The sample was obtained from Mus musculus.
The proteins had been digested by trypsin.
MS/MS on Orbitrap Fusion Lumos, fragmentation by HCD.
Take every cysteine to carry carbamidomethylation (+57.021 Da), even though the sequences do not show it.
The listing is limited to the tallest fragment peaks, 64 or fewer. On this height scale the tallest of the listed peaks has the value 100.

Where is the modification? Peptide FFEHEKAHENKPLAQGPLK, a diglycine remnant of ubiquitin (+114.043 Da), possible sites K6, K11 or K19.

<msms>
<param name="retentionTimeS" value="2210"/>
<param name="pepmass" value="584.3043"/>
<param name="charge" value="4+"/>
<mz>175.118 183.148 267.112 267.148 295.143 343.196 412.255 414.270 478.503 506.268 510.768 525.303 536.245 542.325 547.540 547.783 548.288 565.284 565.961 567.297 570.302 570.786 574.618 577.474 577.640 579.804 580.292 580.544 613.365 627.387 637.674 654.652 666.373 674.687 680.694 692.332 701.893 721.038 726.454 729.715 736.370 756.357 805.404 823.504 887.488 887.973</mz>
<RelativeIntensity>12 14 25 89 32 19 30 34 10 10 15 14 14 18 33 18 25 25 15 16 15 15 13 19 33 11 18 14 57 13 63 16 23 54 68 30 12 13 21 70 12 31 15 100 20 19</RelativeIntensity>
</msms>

With the modification on K6 there is a fit to y(12)++ at 666.373 and y(13)++ at 701.893; with it on K11 there is not. For y(4) at 414.270, y(6) at 613.365 and y(8) at 823.504, K6 gives a match and placement on K19 gives none. The residue carrying it is K6: FFEHEK(gg)AHENKPLAQGPLK.

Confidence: 0.90
Other possibilities: FFEHEKAHENK(gg)PLAQGPLK (prob. 0.10)
Peak identities, assuming the first:
mz,ion
267.148,a(2)
295.143,b(2)
412.255,y(8)++
414.270,y(4)
510.768,y(17)++++
525.303,y(5)-NH3
542.325,y(5)
547.540,y(18)++++
574.618,b(13)+++
579.804,p-H2O++++
613.365,y(6)
637.674,y(16)+++
666.373,y(12)++
680.694,y(17)+++
692.332,b(17)+++
701.893,y(13)++
726.454,y(7)
729.715,y(18)+++
756.357,b(11)++
823.504,y(8)
887.488,y(15)++